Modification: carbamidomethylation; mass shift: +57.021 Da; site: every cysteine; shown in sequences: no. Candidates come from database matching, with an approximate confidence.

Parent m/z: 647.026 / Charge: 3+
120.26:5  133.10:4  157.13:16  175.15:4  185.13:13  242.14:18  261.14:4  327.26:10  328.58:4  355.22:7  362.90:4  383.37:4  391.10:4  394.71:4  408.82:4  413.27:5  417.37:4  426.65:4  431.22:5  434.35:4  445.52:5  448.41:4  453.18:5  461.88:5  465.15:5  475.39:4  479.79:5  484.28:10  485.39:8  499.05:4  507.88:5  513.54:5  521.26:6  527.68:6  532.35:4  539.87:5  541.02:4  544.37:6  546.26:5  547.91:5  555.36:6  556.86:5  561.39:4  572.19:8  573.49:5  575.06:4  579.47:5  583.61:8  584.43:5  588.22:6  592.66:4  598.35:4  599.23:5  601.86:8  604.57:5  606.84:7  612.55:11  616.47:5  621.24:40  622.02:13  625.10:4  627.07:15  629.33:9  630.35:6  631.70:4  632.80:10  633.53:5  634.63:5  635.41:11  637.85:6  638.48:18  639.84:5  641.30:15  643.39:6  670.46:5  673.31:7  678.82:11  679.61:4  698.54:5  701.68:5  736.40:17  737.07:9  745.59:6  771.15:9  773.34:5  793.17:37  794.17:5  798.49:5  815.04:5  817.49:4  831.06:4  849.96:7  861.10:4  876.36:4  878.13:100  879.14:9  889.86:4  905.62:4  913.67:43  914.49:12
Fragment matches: {"175.15": "y1 +R", "431.22": "y4 +QAG", "544.37": "y5 +I", "673.31": "y6 +E", "621.24": "y11++", "678.82": "y12++ +D", "736.40": "y13++ +D", "793.17": "y14++ +I", "878.13": "y16++ +GL", "913.67": "y17++ +A", "185.13": "b2 +IA", "242.14": "b3 +G", "355.22": "b4 +L", "484.28": "b9++", "612.55": "y11-H2O++", "327.26": "a4", "157.13": "a2 or y1-H2O", "641.30": "precursor-H2O+++"}
Best hit: IAGLIDDLRDLAEIQAGR, confident
Mods: none | Calculated mass: 1938.0534 Da | Backbone bonds with an ion: 12 of 17 | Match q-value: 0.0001 | Observed mass: 1938.056 Da

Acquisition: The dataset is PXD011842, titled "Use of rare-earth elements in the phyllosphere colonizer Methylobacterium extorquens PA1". The sample derives from Methylorubrum extorquens PA1. Conditions of this sample: strain: PA1; material: bacterial cells; setting: in planta (Arabidopsis thaliana phyllosphere). The protease used was trypsin. The mass spectrometer used was Orbitrap Fusion, with HCD as the fragmentation method. The fragment scans are low resolution (about ±0.5 m/z).